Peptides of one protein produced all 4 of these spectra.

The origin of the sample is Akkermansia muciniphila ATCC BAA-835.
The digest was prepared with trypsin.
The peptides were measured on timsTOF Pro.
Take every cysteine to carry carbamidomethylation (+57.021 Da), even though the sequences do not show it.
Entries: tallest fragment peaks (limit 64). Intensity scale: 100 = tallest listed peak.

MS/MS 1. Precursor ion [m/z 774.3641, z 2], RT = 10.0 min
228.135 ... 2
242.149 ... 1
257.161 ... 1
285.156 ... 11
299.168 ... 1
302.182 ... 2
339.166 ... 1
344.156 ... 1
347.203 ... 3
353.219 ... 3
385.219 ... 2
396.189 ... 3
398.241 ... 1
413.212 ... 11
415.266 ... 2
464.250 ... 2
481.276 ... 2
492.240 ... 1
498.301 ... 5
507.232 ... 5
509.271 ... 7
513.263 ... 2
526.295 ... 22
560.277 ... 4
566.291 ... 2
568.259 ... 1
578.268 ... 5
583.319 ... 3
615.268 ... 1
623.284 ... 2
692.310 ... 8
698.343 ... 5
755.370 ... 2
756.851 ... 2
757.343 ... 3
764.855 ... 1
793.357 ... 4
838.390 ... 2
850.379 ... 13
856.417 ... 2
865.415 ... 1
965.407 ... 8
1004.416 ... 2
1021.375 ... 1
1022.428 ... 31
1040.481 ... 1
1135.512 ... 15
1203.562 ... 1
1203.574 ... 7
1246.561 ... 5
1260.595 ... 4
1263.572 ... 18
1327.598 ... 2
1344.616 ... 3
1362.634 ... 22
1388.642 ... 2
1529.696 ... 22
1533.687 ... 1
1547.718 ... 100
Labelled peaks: y3 +TAR 347.203, y4 +C 507.232, y5 +A 578.268, y6 +N 692.310, y7 +T 793.357, y8 +G 850.379, y9 +D 965.407, y10 +G 1022.428, y11 +L 1135.512, y11 2+ 568.259, y12 +Q 1263.572, y13 +V 1362.634, b3 +GQV 285.156, b4 +Q 413.212, b5 +L 526.295, b6 +G 583.319, b7 +D 698.343, b8 +G 755.370, b9 +T 856.417, y10-H2O 1004.416, y12-H2O 2+ 623.284, y13-H2O 1344.616, b4-NH3 396.189, b5-NH3 509.271, b6-NH3 566.291, a3 257.161, a4 385.219, a5 498.301, p 1547.718, internal QV 228.135, internal QL 242.149, internal QLG 299.168, internal GTNA 344.156, internal VQLG 398.241
First choice: GQVQLGDGTNACTAR
Conf.: 99%

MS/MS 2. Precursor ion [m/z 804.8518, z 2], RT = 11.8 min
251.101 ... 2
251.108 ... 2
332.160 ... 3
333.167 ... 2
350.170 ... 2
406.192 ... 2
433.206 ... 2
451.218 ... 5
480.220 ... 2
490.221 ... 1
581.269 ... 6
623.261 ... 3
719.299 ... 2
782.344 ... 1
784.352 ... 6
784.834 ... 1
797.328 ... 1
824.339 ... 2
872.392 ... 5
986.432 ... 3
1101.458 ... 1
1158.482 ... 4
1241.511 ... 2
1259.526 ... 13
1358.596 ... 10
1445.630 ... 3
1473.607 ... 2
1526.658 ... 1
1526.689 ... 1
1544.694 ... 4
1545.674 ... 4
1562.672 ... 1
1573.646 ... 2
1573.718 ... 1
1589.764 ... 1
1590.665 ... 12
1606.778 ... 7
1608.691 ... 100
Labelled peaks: y4 480.220, y5 +T 581.269, y8 +SGF 872.392, y9 +N 986.432, y10 +D 1101.458, y11 +G 1158.482, y12 +T 1259.526, y13 +V 1358.596, y14 +S 1445.630, b2 +YS 251.101, b3 +V 350.170, b4 +T 451.218, b6 +GD 623.261, b8 +NS 824.339, y12-H2O 1241.511, b3-H2O 332.160, b4-H2O 433.206, b7-H2O 719.299, p 1608.691
First choice: YSVTGDNSGFTGTM(ox)R
Conf.: 99%

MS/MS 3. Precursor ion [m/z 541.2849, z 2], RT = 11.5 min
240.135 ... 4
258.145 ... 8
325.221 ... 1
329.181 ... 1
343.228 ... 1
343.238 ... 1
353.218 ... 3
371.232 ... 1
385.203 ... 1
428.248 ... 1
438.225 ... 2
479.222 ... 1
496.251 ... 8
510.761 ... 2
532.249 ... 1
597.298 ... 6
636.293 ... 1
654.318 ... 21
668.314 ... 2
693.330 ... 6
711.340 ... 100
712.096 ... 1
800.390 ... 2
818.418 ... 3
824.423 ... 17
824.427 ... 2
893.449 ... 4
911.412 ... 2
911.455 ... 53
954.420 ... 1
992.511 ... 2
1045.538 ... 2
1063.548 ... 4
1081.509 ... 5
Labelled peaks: y4 496.251, y5 +T 597.298, y6 +G 654.318, y7 +G 711.340, y8 +L 824.427, y9 +S 911.455, b3 +AVS 258.145, b4 +L 371.232, b5 +G 428.248, y4-NH3 479.222, y7-H2O 693.330, y9-H2O 893.449, y10-H2O 992.511, b3-H2O 240.135, b4-H2O 353.218, internal LGGT 329.181
First choice: AVSLGGTGTYR
Conf.: 99%

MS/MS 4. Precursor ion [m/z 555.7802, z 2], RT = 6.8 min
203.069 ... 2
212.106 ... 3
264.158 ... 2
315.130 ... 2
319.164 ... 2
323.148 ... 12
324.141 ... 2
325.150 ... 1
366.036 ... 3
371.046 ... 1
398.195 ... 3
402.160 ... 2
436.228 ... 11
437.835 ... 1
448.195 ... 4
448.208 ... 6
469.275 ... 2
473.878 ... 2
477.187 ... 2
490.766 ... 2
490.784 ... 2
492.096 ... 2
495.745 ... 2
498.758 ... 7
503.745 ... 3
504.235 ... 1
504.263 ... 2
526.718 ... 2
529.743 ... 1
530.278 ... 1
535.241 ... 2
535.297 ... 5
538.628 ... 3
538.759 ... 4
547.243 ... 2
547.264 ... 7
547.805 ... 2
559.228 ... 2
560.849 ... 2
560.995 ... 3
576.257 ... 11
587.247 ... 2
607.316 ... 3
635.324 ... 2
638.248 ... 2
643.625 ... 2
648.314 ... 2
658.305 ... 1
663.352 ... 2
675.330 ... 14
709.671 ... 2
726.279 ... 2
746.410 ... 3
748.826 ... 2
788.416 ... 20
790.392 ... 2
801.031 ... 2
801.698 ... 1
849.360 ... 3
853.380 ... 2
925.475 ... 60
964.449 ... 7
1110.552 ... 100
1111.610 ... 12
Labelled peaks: y3 +GDK 319.164, y4 +E 448.208, y5 +Q 576.257, y6 +V 675.330, y7 +L 788.416, y8 +H 925.475, y9 2+ +A 498.758, b3 +NAH 323.148, b4 +L 436.228, b5 +V 535.297, b6 +Q 663.352, b9 +EGD 964.449, y5-NH3 559.228, y6-NH3 658.305, p-NH3 2+ 547.264, p 1110.552, internal QEG 315.130
First choice: NAHLVQEGDK
Conf.: 99%

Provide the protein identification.
Outer membrane autotransporter barrel domain protein (Amuc_0584, B2UPE4).